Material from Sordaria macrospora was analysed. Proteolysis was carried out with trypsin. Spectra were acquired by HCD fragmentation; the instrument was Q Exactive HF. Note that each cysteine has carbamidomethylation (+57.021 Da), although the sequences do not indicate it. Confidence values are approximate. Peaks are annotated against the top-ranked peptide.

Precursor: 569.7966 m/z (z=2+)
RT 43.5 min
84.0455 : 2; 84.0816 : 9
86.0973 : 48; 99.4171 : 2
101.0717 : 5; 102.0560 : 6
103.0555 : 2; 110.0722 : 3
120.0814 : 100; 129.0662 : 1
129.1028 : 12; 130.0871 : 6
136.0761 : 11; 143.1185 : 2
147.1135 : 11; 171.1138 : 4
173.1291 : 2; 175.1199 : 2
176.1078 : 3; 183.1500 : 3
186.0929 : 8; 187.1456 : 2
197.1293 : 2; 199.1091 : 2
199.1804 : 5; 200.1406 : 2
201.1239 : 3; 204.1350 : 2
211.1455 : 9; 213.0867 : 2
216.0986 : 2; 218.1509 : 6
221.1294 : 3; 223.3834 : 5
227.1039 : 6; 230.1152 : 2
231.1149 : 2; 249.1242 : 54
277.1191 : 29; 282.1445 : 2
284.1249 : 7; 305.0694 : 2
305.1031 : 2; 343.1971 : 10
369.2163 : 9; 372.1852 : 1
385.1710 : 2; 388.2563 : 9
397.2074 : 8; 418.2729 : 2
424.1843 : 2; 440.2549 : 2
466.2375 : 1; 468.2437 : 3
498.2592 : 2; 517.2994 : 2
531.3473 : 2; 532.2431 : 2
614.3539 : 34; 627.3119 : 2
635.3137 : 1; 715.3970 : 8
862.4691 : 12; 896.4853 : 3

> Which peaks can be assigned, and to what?
y(1) +K = 147.1135; y(2) +A = 218.1509; y(4) +GI = 388.2563; y(5) +E = 517.2994; y(6) +P = 614.3539; y(7) +T = 715.3970; y(8) +F = 862.4691; b(2) +FE = 277.1191; b(3) +F = 424.1843; y(1)-H2O = 129.1028; y(1)-NH3 = 130.0871; y(2)-H2O = 200.1406; y(2)-NH3 = 201.1239; a(2) = 249.1242; int GI-CO = 143.1185; int GI = 171.1138; int TP = 199.1091; int PE = 227.1039; int PEG = 284.1249; int TPEG = 385.1710; int PEGI = 397.2074; int PEGIA = 468.2437; immonium E-H2O = 84.0455; immonium K-NH3 = 84.0816; immonium L/I = 86.0973; immonium E = 102.0560; immonium F = 120.0814

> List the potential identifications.
- FEFTPEGIAK: 99%